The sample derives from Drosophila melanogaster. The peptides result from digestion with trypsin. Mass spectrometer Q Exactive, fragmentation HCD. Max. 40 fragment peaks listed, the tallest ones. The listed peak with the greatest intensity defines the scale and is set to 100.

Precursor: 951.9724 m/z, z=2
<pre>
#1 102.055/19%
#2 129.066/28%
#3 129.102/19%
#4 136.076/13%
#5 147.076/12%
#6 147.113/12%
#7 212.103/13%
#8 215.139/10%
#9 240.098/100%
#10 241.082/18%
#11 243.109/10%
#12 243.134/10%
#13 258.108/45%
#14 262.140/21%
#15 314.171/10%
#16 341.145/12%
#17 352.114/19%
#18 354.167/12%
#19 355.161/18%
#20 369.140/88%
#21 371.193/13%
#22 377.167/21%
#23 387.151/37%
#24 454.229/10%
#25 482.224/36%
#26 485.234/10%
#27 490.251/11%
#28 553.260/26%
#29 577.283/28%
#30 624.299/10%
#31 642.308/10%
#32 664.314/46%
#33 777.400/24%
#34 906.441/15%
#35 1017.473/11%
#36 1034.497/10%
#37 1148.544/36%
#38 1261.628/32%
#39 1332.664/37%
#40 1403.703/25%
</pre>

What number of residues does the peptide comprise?
17 residues long.

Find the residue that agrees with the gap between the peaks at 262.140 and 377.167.
The match is asparagine (N) with deamidation: gap 115.027, residue mass 115.027.

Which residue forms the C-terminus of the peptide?
Lysine [K].

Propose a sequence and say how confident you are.
EQELAALNQELSSLN(+0.98)DK
Confidence: near certain, 99%
Other contenders: -

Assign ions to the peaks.
y1 +K (147.113); y2 +D (262.140); y3 +N(+0.98) (377.167); y4 +L (490.251); y5 +S (577.283); y6 +S (664.314); y7 +L (777.400); y8 +E (906.441); y9 +Q (1034.497); y10 +N (1148.544); y11 +L (1261.628); y12 +A (1332.664); y13 +A (1403.703); b2 +EQ (258.108); b3 +E (387.151); b6 +LAA (642.308); y1-H2O (129.102); y9-NH3 (1017.473); b2-H2O (240.098); b2-NH3 (241.082); b3-H2O (369.140); b4-H2O (482.224); b5-H2O (553.260); b6-H2O (624.299); a1 (102.055); internal EL-CO (215.139); internal NQ (243.109); internal EL (243.134); internal ELA (314.171); internal QEL (371.193); internal LNQE (485.234)

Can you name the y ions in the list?
y1, y2, y3, y4, y5, y6, y7, y8, y9, y10, y11, y12 and y13.

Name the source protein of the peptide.
Aluminum tubes, isoform G (alt, Q960Y8), residues 403 to 419.

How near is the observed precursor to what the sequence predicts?
+4.4 ppm, based on a calculated m/z of 951.9682.

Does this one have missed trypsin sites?
No missed cleavages.